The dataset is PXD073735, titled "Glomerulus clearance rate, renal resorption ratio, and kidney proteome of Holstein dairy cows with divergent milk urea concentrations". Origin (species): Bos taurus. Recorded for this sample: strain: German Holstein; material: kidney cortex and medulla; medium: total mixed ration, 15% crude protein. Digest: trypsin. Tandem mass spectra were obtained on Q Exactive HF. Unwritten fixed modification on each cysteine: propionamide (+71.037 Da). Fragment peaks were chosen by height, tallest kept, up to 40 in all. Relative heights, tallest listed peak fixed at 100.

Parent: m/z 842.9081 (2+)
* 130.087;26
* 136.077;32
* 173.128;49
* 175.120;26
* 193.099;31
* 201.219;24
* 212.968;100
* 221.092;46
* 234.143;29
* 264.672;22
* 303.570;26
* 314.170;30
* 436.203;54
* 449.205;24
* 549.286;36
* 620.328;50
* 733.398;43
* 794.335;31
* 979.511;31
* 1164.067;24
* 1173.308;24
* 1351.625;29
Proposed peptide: GYIDQEM[Oxidation]VLALSDSK (99%)
Calculated monoisotopic mass: 1683.8026 Da
Precursor mass error: -0.5 ppm
Intensity explained: 55%
Bonds covered: 9 of 14
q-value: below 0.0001
Protein: Epiplakin 1 (EPPK1, A0A3Q1LMV9)
Location: 1067-1081
Taxon: Bos taurus
Peak annotations:
* 436.20 = y4+
* 620.33 = y6+
* 221.09 = b2+
* 733.40 = y7+
* 549.29 = y5+
* 136.08 = immonium Y
* 193.10 = a2+
* 979.51 = y9+
* 1351.63 = y12+
* 234.14 = y2+
* 130.09 = y1-NH3+
* 449.21 = b4+